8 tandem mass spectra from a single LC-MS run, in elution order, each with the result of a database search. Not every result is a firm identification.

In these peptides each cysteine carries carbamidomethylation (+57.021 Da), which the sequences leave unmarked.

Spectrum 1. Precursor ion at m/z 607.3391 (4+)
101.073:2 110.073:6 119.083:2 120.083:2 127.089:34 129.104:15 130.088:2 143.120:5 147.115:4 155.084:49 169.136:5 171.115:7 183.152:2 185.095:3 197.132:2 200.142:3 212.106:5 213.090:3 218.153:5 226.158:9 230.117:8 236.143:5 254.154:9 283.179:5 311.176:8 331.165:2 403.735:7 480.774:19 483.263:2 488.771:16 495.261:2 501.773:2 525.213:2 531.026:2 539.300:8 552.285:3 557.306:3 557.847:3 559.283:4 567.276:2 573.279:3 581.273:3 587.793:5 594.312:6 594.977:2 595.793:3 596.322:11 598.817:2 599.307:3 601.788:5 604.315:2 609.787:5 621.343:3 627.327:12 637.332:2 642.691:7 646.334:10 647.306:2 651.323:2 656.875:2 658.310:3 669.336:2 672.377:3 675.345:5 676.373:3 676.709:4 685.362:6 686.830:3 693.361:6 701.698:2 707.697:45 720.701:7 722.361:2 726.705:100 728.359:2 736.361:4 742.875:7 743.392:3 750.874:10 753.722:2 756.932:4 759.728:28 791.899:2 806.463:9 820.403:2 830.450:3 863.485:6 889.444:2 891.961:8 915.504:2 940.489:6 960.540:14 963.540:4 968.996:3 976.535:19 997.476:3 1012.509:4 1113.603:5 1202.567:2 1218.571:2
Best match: VATQTPSTQTVAKPSVSASTHTVK, very likely
Calculated monoisotopic mass: 2425.2813 Da | Cleavages seen: 10 of 23 | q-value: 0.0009
Ions assigned:
Q immonium 101.073
H immonium 110.073
y_1-H2O 129.104
y_1-NH3 130.088
a_2 143.120
y_1 147.115
b_2 171.115
b_3-H2O 254.154
b_5-H2O 483.263
y_11^2+ 557.306
y_19^3+ 642.691
y_13^2+ 656.875
y_6 672.377
y_20^3+ 676.373
y_20^3+ iso1 676.709
b_7 685.362
y_15^2+ 756.932
y_8 830.450
y_19^2+ 963.540
y_11 1113.603

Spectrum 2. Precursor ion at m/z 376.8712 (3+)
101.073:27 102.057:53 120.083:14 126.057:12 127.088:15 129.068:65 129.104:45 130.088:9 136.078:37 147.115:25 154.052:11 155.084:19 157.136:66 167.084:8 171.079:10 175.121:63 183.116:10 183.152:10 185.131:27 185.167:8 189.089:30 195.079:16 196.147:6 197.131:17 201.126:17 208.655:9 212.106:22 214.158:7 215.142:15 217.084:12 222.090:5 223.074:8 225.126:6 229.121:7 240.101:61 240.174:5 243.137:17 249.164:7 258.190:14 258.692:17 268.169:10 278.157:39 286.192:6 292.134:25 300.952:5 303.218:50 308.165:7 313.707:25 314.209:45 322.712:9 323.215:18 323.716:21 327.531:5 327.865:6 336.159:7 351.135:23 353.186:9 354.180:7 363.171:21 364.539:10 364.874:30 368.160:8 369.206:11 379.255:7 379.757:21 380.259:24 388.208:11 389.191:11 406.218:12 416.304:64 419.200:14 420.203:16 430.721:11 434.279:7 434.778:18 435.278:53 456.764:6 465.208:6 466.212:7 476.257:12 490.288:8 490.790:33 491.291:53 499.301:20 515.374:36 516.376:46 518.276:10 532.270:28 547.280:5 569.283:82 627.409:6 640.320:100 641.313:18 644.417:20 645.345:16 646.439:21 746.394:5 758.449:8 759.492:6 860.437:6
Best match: SEGPILYHGR, toss-up
Ions assigned:
E immonium 102.057
Y immonium 136.078
y_1 175.121
a_2 189.089
b_2 217.084
y_3 369.206
y_8^2+ 456.764
y_4 532.270
y_5 645.345
y_6 758.449

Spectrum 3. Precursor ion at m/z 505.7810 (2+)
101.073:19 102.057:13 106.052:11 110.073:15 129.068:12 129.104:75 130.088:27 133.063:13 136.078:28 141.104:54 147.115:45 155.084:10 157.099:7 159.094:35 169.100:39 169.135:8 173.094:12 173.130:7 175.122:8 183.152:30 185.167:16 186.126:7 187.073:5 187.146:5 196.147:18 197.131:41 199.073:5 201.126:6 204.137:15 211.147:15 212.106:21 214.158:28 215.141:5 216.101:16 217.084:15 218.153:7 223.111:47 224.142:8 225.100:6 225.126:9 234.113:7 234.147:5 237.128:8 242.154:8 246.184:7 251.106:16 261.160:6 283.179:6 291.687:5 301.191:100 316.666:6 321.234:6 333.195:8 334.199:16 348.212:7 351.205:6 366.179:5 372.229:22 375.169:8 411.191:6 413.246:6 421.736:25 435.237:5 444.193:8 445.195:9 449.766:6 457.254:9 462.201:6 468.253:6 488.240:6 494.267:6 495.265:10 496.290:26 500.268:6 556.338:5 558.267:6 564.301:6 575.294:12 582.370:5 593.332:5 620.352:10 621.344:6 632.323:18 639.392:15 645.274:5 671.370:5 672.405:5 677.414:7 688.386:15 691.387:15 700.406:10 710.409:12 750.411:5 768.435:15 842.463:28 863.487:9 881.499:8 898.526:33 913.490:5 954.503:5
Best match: PAPIHSFKN, likely
Ions assigned:
H immonium 110.073
y_1 133.063
a_2 141.104
b_2 169.100
y_2 261.160
y_5^2+ 316.666
y_7^2+ 421.736
y_8^2+ 457.254
y_4 495.265
y_5 632.323
y_7 842.463

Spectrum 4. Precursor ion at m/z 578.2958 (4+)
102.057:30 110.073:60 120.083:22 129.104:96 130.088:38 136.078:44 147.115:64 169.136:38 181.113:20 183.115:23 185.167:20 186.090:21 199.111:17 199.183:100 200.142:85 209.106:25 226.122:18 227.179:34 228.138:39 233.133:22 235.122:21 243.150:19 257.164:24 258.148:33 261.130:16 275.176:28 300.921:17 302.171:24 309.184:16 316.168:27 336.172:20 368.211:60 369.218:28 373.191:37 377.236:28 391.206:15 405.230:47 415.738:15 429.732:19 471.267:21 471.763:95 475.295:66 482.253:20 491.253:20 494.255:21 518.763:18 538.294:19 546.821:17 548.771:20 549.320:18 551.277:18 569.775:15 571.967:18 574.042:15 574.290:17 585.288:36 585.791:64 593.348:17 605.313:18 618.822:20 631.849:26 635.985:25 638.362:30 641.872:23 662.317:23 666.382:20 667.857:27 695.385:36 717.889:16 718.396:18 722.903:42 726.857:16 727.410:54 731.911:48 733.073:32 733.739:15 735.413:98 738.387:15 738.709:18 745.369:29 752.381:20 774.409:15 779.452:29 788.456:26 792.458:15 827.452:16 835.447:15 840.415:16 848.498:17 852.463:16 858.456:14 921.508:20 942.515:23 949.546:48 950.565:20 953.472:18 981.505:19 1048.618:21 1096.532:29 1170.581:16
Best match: PVAHPENLENLDEDAKEYVK, near certain
Calculated monoisotopic mass: 2309.1176 Da | Cleavages seen: 13 of 19 | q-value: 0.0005
Ions assigned:
E immonium 102.057
H immonium 110.073
y_1-H2O 129.104
y_1-NH3 130.088
Y immonium 136.078
y_1 147.115
a_2 169.136
b_6^2+ 316.168
y_6^2+ 369.218
b_7^2+ 373.191
a_4 377.236
b_4 405.230
b_8^2+ 429.732
y_8-H2O^2+ 482.253
y_8^2+ 491.253
b_9^2+ 494.255
y_4 538.294
y_9^2+ 548.771
b_10^2+ 551.277
precursor-NH3^4+ 574.042
precursor-NH3^4+ iso1 574.290
y_10^2+ 605.313
y_16^3+ 635.985
y_5 666.382
y_12^2+ 726.857
b_7 745.369
y_14^2+ 840.415
y_7 852.463
b_8 858.456
y_16^2+ 953.472
y_8 981.505
y_9 1096.532

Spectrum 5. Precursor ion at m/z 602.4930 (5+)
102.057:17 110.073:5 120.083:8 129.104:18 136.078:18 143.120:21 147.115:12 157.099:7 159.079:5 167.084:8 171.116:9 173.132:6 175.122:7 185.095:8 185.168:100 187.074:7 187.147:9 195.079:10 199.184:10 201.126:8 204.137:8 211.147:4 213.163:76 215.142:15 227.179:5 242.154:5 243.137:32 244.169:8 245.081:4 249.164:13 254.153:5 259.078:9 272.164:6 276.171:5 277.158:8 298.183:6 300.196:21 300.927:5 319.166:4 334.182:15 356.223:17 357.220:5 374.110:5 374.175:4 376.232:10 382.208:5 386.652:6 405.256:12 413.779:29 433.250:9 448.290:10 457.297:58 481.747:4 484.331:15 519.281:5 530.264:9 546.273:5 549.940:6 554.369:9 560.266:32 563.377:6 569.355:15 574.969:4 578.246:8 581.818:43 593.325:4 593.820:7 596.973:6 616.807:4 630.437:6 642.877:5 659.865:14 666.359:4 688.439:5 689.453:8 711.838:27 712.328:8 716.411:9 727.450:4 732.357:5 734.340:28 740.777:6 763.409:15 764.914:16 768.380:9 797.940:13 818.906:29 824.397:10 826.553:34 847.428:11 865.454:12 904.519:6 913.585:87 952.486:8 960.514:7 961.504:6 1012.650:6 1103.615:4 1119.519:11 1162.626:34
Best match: DDVHHVSSLEIEPSYN[Deamidated]GHDIPFSIDGK, very likely
Calculated monoisotopic mass: 3007.3836 Da | Cleavages seen: 10 of 26
Ions assigned:
E immonium 102.057
H immonium 110.073
F immonium 120.083
y_1-H2O 129.104
Y immonium 136.078
y_1 147.115
y_2 204.137
y_3 319.166
y_7^2+ 382.208
y_5 519.281
b_10^2+ 560.266
b_11^2+ 616.807
y_6 666.359
y_13^2+ 732.357
y_7 763.409
y_15^2+ 824.397
b_10 1119.519

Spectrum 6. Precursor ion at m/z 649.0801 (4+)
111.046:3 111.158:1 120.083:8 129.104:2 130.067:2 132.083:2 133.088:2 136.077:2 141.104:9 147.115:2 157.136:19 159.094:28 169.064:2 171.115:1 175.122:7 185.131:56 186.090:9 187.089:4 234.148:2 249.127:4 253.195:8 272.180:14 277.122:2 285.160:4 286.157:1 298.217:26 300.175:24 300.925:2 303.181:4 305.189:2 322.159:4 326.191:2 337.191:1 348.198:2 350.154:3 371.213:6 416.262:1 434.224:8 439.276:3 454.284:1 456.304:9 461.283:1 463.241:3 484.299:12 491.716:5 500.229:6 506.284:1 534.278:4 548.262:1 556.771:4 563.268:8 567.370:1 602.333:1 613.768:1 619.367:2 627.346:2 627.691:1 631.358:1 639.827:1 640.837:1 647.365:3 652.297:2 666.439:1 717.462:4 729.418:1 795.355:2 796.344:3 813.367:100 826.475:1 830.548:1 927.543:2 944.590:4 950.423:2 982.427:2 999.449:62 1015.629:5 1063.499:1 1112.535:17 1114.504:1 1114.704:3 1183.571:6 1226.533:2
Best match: FEEFRSEWDIPTQTCVLAHVK selected as M+1, very likely
Calculated monoisotopic mass: 2591.2479 Da | Cleavages seen: 8 of 20 | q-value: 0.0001
Ions assigned:
F immonium 120.083
y_1-H2O 129.104
y_1 147.115
W immonium 159.094
a_2 249.127
b_2 277.122
y_4 454.284
y_5 567.370
b_9^2+ 613.768
y_11^2+ 627.346
y_6 666.439
y_7 826.475
b_9 1226.533

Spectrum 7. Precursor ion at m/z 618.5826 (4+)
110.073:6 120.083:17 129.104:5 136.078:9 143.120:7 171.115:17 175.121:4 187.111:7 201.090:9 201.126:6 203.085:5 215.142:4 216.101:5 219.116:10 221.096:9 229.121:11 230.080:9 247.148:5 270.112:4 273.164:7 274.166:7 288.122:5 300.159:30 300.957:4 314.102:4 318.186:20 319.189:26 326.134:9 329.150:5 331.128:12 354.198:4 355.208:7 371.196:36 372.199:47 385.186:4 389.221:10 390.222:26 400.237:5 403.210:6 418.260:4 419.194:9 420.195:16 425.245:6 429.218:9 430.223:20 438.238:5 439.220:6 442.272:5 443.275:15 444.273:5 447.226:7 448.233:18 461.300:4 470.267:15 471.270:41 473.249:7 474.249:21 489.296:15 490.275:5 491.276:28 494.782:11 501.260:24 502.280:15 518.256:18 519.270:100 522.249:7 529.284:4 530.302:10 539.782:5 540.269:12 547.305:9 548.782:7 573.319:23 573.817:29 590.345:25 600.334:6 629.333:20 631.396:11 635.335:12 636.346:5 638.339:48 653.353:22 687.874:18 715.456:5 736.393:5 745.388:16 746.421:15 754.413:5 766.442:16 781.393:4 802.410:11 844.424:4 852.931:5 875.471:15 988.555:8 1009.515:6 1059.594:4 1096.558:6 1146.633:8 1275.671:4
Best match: MGHITLLTNDVESALEDLKNTR selected as M+1, near certain
Calculated monoisotopic mass: 2469.2533 Da | Cleavages seen: 16 of 21 | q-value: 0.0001
Ions assigned:
H immonium 110.073
y_1 175.121
int(ESA-H2O) 270.112
int(ESA) 288.122
b_3 326.134
int(NDV) 329.150
int(TND) 331.128
b_8-H2O^2+ 425.245
y_7^2+ 438.238
b_4 439.220
int(LLTN) 442.272
y_8^2+ 494.782
y_9^2+ 530.302
b_10-H2O^2+ 539.782
b_5 540.269
b_10^2+ 548.782
y_10^2+ 573.817
y_11-H2O^2+ 629.333
y_5 631.396
b_6-H2O 635.335
y_11^2+ 638.339
b_6 653.353
y_12^2+ 687.874
y_13^2+ 745.388
y_6 746.421
b_7 766.442
y_14^2+ 802.410
y_15-NH3^2+ 844.424
y_15^2+ 852.931
y_7 875.471
y_8 988.555
y_9 1059.594
b_10 1096.558
y_10 1146.633
y_11 1275.671

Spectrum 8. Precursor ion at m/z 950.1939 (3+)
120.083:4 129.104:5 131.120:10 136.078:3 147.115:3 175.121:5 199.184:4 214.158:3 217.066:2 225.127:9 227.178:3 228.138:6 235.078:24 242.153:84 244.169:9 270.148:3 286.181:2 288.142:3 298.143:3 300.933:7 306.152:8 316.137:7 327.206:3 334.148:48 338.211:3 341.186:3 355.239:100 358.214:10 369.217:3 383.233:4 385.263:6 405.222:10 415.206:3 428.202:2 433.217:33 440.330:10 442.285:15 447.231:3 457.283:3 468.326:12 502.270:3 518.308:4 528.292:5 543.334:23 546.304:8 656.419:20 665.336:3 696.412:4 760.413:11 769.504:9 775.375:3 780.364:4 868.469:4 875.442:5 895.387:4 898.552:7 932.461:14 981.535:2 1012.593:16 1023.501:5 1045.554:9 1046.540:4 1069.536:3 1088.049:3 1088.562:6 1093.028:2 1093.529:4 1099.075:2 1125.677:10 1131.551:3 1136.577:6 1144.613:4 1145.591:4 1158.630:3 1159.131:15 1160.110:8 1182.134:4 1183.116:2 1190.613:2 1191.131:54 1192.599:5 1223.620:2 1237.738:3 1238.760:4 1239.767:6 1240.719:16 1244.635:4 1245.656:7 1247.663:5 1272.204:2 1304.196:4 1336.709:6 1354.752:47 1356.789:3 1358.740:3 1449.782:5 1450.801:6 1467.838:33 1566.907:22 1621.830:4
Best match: LQLIPSGIFYDDKLSIIGN[Deamidated]GM[Oxidation]VVNPK, near certain
Calculated monoisotopic mass: 2847.5092 Da | Cleavages seen: 15 of 25 | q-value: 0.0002
Ions assigned:
F immonium 120.083
y_1-H2O 129.104
Y immonium 136.078
y_1 147.115
a_2 214.158
b_2-NH3 225.127
b_2 242.153
y_2 244.169
b_3-NH3 338.211
y_3-NH3 341.186
b_3 355.239
y_3 358.214
a_4 440.330
y_4 457.283
b_4 468.326
int(PSGIF) 502.270
int(PSGIFY) 665.336
y_7-CH4SO 696.412
y_7 760.413
y_9-CH4SO 868.469
y_8 875.442
y_9 932.461
y_10 1045.554
y_20^2+ 1099.075
y_11 1158.630
y_22^2+ 1191.131
y_12 1245.656
y_24-CH4SO^2+ 1272.204
y_24^2+ 1304.196
y_13 1358.740

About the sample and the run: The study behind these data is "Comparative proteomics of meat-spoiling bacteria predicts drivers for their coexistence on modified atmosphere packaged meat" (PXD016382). Experimental condition: material: bacterial cells; medium: meat simulation medium; time: exponential growth phase. Digest: trypsin. Precursors were fragmented using HCD; instrument: Q Exactive HF-X.